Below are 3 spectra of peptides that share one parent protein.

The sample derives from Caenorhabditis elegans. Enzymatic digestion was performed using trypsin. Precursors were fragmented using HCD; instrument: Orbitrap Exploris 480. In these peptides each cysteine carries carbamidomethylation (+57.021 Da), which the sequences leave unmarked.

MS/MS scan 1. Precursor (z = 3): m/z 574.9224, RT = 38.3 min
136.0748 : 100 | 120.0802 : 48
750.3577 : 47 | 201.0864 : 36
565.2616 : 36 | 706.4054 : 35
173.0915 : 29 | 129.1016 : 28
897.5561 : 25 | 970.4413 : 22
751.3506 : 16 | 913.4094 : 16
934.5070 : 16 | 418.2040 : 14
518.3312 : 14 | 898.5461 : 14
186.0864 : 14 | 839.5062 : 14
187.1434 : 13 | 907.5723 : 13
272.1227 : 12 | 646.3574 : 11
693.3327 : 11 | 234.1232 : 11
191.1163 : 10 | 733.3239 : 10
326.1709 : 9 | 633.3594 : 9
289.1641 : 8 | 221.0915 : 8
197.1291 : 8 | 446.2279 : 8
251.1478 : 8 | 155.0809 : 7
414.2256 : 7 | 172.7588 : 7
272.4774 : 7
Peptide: AEAFGNYGYGQFENR
Chance of being right: 0.99
Explained peaks: immonium F at 120.0802 | immonium Y at 136.0748 | a2+ at 173.0915 | GQ internal at 186.0864 | b2+ at 201.0864 | YG internal at 221.0915 | b3+ at 272.1227 | y2+ at 289.1641 | y3+ at 418.2040 | y4+ at 565.2616 | y5+ at 693.3327 | y6-NH3+ at 733.3239 | y6+ at 750.3577 | y7+ at 913.4094 | y8+ at 970.4413

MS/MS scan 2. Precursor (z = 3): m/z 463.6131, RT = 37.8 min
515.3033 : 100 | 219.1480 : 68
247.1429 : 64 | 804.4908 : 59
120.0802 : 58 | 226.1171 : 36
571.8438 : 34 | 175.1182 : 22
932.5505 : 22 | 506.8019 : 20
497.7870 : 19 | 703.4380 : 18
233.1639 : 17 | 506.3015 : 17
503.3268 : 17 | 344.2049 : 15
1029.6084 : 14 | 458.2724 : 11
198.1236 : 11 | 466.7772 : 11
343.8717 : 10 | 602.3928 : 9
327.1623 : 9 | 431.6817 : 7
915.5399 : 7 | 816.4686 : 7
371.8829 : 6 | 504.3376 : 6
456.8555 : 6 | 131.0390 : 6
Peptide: VFLPQTTVSLKR
Chance of being right: 0.99
Explained peaks: immonium F at 120.0802 | y1+ at 175.1182 | PQ-CO internal at 198.1236 | a2+ at 219.1480 | PQ internal at 226.1171 | b2+ at 247.1429 | PQT internal at 327.1623 | y9+++ at 343.8717 | y8++ at 466.7772 | y4+ at 503.3268 | y9-H2O++ at 506.3015 | y9-H2O++ iso1 at 506.8019 | y9++ at 515.3033 | y10++ at 571.8438 | y5+ at 602.3928 | y6+ at 703.4380 | y7+ at 804.4908 | y8+ at 932.5505 | y9+ at 1029.6084

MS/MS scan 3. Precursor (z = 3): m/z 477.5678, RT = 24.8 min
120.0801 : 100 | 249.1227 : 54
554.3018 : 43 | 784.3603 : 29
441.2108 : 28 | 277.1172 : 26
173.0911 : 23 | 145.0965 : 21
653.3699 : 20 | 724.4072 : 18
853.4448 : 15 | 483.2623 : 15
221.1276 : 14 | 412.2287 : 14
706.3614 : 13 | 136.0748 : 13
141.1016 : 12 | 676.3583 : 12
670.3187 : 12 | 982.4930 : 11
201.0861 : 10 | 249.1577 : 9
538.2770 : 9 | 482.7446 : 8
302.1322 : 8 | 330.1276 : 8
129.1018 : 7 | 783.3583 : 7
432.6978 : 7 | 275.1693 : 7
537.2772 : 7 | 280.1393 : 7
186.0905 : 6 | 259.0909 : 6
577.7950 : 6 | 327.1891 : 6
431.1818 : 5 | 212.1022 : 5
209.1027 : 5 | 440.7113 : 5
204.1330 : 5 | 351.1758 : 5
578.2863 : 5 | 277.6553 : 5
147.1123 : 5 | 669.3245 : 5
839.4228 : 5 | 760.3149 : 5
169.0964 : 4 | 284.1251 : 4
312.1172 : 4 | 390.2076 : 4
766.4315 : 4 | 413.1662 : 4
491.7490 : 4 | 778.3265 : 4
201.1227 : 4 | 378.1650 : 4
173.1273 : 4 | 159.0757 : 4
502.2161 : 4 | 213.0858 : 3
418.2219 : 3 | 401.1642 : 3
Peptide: FETAEEAVAAHAGK
Chance of being right: 0.99
Explained peaks: immonium F at 120.0801 | y1-H2O+ at 129.1018 | TA-CO internal at 145.0965 | y1+ at 147.1123 | TA internal at 173.0911 | AE internal at 201.0861 | y2+ at 204.1330 | AH internal at 209.1027 | a2+ at 249.1227 | EE internal at 259.0909 | y3+ at 275.1693 | b2+ at 277.1172 | y6++ at 277.6553 | AAH internal at 280.1393 | ETA-H2O internal at 284.1251 | ETA internal at 302.1322 | AEE-H2O internal at 312.1172 | y7++ at 327.1891 | AEE internal at 330.1276 | AAHA internal at 351.1758 | b3+ at 378.1650 | AEEA internal at 401.1642 | y4+ at 412.2287 | y9-H2O++ at 418.2219 | y10-H2O++ at 482.7446 | y5+ at 483.2623 | y10++ at 491.7490 | y6-NH3+ at 537.2772 | y6+ at 554.3018 | y12++ at 577.7950 | y7+ at 653.3699 | y8+ at 724.4072 | b7-H2O+ at 760.3149 | b7+ at 778.3265 | y9+ at 853.4448 | y10+ at 982.4930

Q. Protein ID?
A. RRM domain-containing protein (hrpu-2, G4SPY0).

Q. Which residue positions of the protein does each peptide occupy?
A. VFLPQTTVSLKR (342-353), FETAEEAVAAHAGK (418-431), AEAFGNYGYGQFENR (621-635).

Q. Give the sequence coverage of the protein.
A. They cover 41 of 678 residues (6%).